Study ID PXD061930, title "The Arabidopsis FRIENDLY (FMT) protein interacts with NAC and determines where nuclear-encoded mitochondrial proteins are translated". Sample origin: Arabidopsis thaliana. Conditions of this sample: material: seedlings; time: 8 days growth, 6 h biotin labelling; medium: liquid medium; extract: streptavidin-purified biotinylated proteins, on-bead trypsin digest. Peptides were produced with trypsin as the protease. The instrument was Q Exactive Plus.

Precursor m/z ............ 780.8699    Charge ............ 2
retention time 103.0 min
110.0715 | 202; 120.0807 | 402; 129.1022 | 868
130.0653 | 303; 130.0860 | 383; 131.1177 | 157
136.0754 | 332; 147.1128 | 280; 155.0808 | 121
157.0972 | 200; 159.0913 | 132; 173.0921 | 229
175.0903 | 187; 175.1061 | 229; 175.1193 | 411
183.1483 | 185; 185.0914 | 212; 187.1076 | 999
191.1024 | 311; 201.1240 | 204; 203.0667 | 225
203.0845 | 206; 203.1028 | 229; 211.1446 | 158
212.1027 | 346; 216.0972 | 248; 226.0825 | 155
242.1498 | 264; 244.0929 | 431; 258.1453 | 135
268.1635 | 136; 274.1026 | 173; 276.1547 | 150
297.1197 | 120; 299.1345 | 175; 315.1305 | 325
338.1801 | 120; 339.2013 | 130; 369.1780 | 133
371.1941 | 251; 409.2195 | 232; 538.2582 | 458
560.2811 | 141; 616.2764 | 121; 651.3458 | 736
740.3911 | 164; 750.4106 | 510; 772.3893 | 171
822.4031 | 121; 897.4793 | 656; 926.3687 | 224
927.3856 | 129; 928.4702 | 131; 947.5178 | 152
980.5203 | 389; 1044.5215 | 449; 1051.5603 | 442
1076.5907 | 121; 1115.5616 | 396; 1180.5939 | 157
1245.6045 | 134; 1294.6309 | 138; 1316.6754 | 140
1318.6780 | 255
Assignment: TTNEAM[Oxidation]FVIEAYR - high, 99%
Modifications: oxidation on M6
Chemical formula: C68H105N17O23S
Share of listed intensity explained: 41%
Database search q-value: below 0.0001
Measured neutral mass: 1559.725 Da
Residues the ladder does not order: N3-E4
Fragment matches:
651.3458  y5
897.4793  y7
750.4106  y6
538.2582  y4
1044.5215  y8
1051.5603  y9-CH4SO
175.1193  y1
120.0807  imm. F
1115.5616  y9
980.5203  y8-CH4SO
136.0754  imm. Y
315.1305  internal-NEA
409.2195  y3
203.1028  b2
175.1061  a2
185.0914  b2-H2O
299.1345  b3-H2O
1180.5939  y10-CH4SO
297.1197  internal-NEA-H2O
338.1801  y2